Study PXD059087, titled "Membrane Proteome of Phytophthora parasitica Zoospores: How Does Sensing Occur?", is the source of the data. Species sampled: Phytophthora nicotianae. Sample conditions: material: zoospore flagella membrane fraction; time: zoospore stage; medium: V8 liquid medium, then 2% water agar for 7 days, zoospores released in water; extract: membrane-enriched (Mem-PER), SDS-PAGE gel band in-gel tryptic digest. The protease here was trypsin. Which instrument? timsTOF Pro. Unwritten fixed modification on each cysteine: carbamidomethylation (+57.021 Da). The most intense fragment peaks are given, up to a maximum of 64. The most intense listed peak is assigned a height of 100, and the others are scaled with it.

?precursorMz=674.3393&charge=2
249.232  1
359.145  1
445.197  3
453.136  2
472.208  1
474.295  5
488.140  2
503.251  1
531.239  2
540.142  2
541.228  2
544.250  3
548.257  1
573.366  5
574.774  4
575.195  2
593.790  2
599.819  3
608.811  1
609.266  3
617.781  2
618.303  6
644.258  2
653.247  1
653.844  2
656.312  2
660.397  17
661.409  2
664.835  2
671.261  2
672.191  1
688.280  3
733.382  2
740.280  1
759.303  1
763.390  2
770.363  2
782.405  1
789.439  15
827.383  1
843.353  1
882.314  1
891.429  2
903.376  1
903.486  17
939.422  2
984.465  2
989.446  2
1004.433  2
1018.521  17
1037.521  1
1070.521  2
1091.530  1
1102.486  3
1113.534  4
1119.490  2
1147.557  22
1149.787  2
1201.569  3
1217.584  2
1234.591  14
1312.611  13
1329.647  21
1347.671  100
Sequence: LSEDNESVEVVK
Chance of being right: 99%
Mods: none
Explained intensity: 64%
Bond coverage: 9 of 11
Neutral mass: 1346.664 Da
Residues whose order the peaks leave open: E9-V11
Peak annotations:
mz,ion
474.295,y4
573.366,y5
660.397,y6
789.439,y7
903.486,y8
1018.521,y9
1147.557,y10
1234.591,y11
445.197,b4
688.280,b6
1201.569,b11
541.228,b5-H2O
671.261,b6-NH3
1347.671,precursor